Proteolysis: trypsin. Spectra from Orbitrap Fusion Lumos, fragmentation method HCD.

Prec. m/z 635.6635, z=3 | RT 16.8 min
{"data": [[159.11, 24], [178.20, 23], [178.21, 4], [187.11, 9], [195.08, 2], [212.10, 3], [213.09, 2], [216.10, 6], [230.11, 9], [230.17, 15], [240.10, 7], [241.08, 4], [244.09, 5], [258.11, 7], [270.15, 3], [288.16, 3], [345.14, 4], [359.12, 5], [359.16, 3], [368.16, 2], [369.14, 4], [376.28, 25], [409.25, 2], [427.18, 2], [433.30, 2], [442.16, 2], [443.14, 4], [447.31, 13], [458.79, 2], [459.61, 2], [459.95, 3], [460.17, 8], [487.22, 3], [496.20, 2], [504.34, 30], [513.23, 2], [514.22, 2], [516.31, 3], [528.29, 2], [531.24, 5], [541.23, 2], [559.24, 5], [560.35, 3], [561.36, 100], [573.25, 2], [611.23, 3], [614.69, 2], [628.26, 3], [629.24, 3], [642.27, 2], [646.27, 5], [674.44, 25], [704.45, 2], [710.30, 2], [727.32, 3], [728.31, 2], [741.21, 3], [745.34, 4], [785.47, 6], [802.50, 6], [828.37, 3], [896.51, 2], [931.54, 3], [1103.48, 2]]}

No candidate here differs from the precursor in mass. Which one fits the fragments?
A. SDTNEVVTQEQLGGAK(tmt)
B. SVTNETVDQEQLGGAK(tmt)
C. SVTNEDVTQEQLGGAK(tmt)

Select C (SVTNEDVTQEQLGGAK(tmt)). Matched b and y fragment ions: 10 for A, 11 for B and 13 for C.

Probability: 99%
Peak assignments:
- a2, 159.11
- b2, 187.11
- internal TQ-H2O, 212.10
- internal TN, 216.10
- internal TQ, 230.11
- cleaved tag, 230.17
- internal QE-H2O, 240.10
- internal NE, 244.09
- internal QE, 258.11
- b3-H2O, 270.15
- b3, 288.16
- internal TNE, 345.14
- internal NED, 359.12
- internal TQE, 359.16
- y1, 376.28
- y2, 447.31
- internal TNED, 460.17
- internal TQEQ, 487.22
- y3, 504.34
- b5-H2O, 513.23
- b5-NH3, 514.22
- b5, 531.24
- y4, 561.36
- b6-H2O, 628.26
- b6-NH3, 629.24
- b6, 646.27
- y5, 674.44
- b7-H2O, 727.32
- b7-NH3, 728.31
- b7, 745.34
- y6-NH3, 785.47
- y6, 802.50
- b8-H2O, 828.37
- y7, 931.54
- b10, 1103.48